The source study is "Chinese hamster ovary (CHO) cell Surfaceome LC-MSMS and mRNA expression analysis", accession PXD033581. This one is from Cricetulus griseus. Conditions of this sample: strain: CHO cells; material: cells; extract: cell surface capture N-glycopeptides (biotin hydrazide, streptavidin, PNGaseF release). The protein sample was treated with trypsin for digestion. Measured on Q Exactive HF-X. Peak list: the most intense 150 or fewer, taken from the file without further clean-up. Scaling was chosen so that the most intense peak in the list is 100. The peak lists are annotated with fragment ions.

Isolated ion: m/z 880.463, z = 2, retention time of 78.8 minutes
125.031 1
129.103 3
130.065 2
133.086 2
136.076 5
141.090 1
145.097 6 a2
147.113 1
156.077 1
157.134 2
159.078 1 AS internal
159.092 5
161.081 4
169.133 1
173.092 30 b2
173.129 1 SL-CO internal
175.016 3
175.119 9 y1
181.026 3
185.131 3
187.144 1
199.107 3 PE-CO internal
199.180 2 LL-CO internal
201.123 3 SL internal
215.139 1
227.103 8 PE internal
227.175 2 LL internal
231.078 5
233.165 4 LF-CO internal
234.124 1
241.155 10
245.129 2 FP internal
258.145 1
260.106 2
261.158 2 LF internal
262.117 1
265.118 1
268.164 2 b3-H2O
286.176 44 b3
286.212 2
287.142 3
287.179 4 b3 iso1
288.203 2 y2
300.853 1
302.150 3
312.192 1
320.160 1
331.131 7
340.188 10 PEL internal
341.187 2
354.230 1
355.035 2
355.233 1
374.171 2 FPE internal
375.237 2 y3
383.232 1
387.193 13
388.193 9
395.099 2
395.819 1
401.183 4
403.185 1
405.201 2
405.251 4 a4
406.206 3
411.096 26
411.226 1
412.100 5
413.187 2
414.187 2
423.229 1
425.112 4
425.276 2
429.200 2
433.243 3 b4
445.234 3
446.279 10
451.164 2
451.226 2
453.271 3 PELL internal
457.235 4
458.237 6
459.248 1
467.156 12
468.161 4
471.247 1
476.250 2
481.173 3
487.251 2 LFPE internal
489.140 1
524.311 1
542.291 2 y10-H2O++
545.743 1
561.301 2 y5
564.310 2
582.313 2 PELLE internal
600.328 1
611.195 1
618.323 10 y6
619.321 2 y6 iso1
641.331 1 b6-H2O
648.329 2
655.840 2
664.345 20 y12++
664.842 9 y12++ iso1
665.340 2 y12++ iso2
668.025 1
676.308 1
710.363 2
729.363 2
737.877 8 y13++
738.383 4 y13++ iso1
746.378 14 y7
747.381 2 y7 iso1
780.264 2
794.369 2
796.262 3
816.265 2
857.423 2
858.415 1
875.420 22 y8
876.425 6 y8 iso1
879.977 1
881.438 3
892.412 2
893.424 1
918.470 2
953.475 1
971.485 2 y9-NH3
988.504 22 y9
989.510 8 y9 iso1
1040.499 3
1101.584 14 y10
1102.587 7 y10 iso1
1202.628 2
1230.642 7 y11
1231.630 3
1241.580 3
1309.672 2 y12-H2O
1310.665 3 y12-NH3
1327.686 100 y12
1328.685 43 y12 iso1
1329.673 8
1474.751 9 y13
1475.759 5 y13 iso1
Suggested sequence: TALFPELLEQGN[+0.9840]ASLR (confidence 0.99)
Mods: deamidation on N12
Elemental formula: C78H126N20O26
Matched intensity: 63%
Bonds covered: 13 of 15
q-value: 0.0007
Source protein: CD276 antigen (Cd276, A0A9J7FXR4)
Residues whose order the peaks leave open: T1-A2, N12-A13